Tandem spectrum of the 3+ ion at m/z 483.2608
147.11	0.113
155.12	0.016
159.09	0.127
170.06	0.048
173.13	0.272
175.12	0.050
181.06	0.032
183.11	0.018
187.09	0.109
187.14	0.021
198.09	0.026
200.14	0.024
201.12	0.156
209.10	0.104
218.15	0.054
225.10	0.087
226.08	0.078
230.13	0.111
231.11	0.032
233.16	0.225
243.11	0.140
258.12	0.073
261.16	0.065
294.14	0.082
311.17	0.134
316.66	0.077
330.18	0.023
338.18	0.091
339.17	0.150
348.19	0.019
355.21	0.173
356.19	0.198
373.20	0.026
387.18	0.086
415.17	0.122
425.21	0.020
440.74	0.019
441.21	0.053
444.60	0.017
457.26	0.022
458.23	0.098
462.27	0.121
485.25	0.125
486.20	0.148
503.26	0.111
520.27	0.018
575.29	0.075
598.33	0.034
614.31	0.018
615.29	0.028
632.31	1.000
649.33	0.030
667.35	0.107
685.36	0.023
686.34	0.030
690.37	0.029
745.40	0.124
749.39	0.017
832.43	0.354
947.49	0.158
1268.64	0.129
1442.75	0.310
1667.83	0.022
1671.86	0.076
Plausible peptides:
* QNIFISIGGYHAK, probability 99%
Modifications: none; Precursor error: -1.0 ppm; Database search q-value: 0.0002; Taxon: Caenorhabditis elegans; Precursor neutral mass: 1446.761 Da; Stretches of unproven order: Q1-N2, G9-Y10
What each peak is:
632.31  y6
832.43  y8
233.16  int IF-CO
356.19  b3
355.21  y3
201.12  y2-NH3
339.17  b3-NH3
243.11  b2
485.25  b4-H2O
745.40  y7
415.17  int GGYH
147.11  y1
503.26  b4
209.10  int HA
338.18  b3-H2O
225.10  b2-H2O
226.08  b2-NH3
316.66  y6^2
575.29  y5
261.16  int IF
218.15  y2
598.33  b5-H2O
686.34  b6-NH3
615.29  y6-NH3
373.20  y7^2
200.14  y2-H2O
330.18  int FIS-H2O
685.36  b6-H2O
348.19  int FIS

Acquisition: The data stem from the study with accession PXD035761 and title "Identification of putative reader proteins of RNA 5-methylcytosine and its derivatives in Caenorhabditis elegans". organism=Caenorhabditis elegans. Recorded for this sample: material: whole worm lysate, RNA bait pulldown; time: gravid adult; medium: NGM plates with E. coli HB101. The proteins underwent trypsin digestion. MS used: Q Exactive. Note that fragments of known charge are reported as if singly charged.